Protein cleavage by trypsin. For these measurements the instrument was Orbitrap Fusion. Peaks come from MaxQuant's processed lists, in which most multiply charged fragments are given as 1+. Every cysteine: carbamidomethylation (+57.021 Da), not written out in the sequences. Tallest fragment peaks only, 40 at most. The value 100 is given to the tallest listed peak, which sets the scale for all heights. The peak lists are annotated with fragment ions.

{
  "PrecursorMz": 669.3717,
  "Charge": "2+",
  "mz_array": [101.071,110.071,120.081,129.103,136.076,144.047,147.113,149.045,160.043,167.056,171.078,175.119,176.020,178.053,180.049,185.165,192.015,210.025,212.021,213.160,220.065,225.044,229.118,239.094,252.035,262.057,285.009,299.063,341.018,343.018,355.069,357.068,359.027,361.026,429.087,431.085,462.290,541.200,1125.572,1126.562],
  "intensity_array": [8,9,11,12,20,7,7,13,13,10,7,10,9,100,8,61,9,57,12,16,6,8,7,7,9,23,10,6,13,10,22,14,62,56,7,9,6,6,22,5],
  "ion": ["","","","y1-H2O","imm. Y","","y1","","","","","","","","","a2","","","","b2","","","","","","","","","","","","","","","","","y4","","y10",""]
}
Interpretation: IVDGYTNITTLK
Match confidence: 90%
Next best: none found
Mods: none; Chemical formula: C60H100N14O20; Precursor error: +3.7 ppm; Explained intensity: 21%; Backbone bonds with an ion: 3 of 11; Precursor neutral mass: 1336.729 Da